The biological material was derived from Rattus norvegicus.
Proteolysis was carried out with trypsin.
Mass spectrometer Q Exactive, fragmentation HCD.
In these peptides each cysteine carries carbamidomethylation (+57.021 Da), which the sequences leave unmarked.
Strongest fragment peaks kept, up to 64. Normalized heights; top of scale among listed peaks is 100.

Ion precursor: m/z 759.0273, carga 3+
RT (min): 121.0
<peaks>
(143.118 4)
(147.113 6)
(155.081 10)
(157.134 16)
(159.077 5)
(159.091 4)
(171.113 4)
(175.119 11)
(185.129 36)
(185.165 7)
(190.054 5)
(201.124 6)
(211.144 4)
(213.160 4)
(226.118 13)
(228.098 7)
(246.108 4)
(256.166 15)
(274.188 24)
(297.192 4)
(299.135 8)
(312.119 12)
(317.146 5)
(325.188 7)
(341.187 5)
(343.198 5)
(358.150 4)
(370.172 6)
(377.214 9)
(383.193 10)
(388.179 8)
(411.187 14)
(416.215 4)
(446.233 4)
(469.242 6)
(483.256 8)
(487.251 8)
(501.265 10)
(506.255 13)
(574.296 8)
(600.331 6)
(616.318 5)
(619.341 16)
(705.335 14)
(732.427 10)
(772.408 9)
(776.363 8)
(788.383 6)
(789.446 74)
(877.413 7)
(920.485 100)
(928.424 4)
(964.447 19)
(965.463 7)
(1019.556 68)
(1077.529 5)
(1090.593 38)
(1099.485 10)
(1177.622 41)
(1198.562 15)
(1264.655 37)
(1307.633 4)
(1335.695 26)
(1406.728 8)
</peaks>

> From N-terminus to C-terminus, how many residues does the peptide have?
21 residues.

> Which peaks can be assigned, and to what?
175.12 y1 +R; 274.19 y2 +V; 446.23 y4 +GD; 574.30 y5 +Q; 705.34 y6 +M; 776.36 y7 +A; 877.41 y8 +T; 964.45 y9 +S; 1077.53 y10 +L; 312.12 b3 +(-17.03)-QAE; 411.19 b4 +V; 1099.49 b10; 1198.56 b11 +V; 506.26 b5-H2O; 155.08 a2; 383.19 a4

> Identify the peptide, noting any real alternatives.
  (-17.03)-QAEVLGYHAM(+15.99)VLSTAMQGDVR [0.90]

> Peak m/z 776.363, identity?
m/z 776.363 = y7; the last 7 residues (AMQGDVR), charge 1+.

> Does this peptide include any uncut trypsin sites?
No missed cleavages.

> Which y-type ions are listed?
y1, y2, y4, y5, y6, y7, y8, y9 and y10.